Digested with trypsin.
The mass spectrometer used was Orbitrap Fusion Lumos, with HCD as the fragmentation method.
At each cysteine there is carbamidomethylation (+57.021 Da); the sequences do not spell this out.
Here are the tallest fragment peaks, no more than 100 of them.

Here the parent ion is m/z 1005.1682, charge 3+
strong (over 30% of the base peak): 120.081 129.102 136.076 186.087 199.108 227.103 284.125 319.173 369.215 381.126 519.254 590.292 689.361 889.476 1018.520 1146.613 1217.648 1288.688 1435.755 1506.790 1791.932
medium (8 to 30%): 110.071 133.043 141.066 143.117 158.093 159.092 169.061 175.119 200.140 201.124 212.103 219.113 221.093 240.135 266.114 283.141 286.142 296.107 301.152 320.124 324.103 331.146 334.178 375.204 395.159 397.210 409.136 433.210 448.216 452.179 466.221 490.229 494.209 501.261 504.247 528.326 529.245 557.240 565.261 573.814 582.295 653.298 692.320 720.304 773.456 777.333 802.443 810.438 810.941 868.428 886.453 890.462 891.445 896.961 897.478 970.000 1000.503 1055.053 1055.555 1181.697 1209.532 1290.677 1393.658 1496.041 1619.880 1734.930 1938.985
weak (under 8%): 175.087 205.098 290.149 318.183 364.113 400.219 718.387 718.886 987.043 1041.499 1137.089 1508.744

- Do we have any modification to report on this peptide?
  None to report.

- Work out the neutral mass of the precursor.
  It is 3012.483 Da, since (m/z − 1.00728) × 3 gives that value.

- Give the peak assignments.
  175.119 -> y1 +R | 319.173 -> y3 +SG | 448.216 -> y4 +E | 519.254 -> y5 +A | 590.292 -> y6 +A | 689.361 -> y7 +V | 802.443 -> y8 +L | 889.476 -> y9 +S | 1018.520 -> y10 +E | 1146.613 -> y11 +K | 573.814 -> y11++ | 1217.648 -> y12 +A | 1288.688 -> y13 +A | 1435.755 -> y14 +F | 718.387 -> y14++ | 1506.790 -> y15 +A | 1619.880 -> y16 +L | 810.438 -> y16++ | 1791.932 -> y18 +GD | 1938.985 -> y19 +F | 970.000 -> y19++ | 1055.053 -> y21++ +GL | 186.087 -> b2 +AN | 283.141 -> b3 +P | 582.295 -> b6 +EGL | 1000.503 -> y10-H2O | 169.061 -> b2-NH3 | 266.114 -> b3-NH3 | 395.159 -> b4-NH3 | 452.179 -> b5-NH3 | 565.261 -> b6-NH3 | 158.093 -> a2 | 199.108 -> int. PE-CO | 200.140 -> int. AK | 201.124 -> int. SL | 205.098 -> int. FG | 212.103 -> int. NP | 219.113 -> int. AF | 221.093 -> int. YG | 227.103 -> int. PE | 284.125 -> int. PEG | 286.142 -> int. GDL | 290.149 -> int. AFA | 296.107 -> int. CY-CO | 318.183 -> int. GLF | 320.124 -> int. FGD | 324.103 -> int. CY | 331.146 -> int. GLC | 334.178 -> int. YGL | 375.204 -> int. GLFG | 381.126 -> int. CYG | 397.210 -> int. PEGL | 400.219 -> int. AAKE | 433.210 -> int. LFGD | 494.209 -> int. GLCY | 557.240 -> int. PEGLC | 720.304 -> int. PEGLCY | 120.081 -> immonium F | 133.043 -> immonium C(cam) | 136.076 -> immonium Y | 718.886 -> y14++ isotope | 810.941 -> y16++ isotope | 1055.555 -> y21++ isotope

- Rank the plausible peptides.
  ANPEGLCYGLFGDLAFAAKESLVAAESGR
Match confidence: almost certain

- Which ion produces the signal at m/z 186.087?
  The peak at m/z 186.087 is assigned to b2, which represents the first 2 residues (AN), charge 1+.